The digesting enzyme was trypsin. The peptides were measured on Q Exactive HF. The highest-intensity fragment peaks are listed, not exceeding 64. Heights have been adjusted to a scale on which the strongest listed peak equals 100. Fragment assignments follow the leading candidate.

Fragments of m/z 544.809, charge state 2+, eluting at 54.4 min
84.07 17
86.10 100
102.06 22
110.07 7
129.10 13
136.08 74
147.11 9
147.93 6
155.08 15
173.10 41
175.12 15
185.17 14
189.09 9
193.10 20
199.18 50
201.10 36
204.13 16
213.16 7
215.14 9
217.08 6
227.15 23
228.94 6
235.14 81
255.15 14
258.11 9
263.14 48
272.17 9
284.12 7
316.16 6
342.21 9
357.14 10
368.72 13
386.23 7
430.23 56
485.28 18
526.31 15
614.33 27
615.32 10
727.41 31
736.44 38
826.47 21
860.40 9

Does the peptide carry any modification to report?
Nope.

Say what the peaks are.
ion	m/z
y1 +R	175.12
y2 +P	272.17
y4 +VN	485.28
y5 +E	614.33
y6 +I	727.41
y7 +V	826.47
b2 +VY	263.14
y2-NH3	255.15
a2	235.14
int VI-CO	185.17
int VI	213.16
imm(L/I)	86.10
imm(E)	102.06
imm(Y)	136.08

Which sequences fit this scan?
VYVIEVNPR
Probability correct: 99%
Not ruled out: nothing close

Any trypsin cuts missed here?
Missed sites: 0.